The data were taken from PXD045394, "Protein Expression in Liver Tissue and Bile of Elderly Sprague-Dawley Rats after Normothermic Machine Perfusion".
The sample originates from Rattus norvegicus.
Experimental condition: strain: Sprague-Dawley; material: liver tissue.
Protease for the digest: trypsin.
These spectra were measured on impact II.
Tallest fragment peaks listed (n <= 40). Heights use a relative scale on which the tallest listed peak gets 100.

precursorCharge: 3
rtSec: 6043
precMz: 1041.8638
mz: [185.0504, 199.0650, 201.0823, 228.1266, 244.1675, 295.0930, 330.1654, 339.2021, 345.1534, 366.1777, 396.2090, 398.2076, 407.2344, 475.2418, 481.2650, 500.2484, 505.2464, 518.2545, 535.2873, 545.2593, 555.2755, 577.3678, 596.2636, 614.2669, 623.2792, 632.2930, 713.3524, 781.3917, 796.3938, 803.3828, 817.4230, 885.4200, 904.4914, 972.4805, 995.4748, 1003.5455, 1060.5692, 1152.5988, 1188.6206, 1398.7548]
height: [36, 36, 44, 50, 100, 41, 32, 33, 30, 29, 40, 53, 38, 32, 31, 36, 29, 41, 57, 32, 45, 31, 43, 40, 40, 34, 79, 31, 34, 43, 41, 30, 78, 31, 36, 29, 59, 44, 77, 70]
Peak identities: 244.1675 y2, 330.1654 b3, 339.2021 int PIQ, 407.2344 y3, 518.2545 y4-NH3, 535.2873 y4, 545.2593 b5, 614.2669 b6-H2O, 632.2930 b6, 713.3524 b7-H2O, 885.4200 b9-H2O, 904.4914 y8, 972.4805 b10-H2O, 1003.5455 y9, 1060.5692 y10, 1152.5988 y22-H2O++, 1188.6206 y11, 1398.7548 y13
Putative peptide: DTLNTSVATSIAGFFAEPIQGVNGVVQYPK
Confidence: very likely, 90%
Close rivals: n/a
Modifications: none
Error: -7.3 ppm
Cleavages seen: 11 of 29
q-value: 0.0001
Protein match: Alanine--glyoxylate aminotransferase 2, mitochondrial (Agxt2, Q64565)
Position in protein: 269-298
Protein's organism: Rattus norvegicus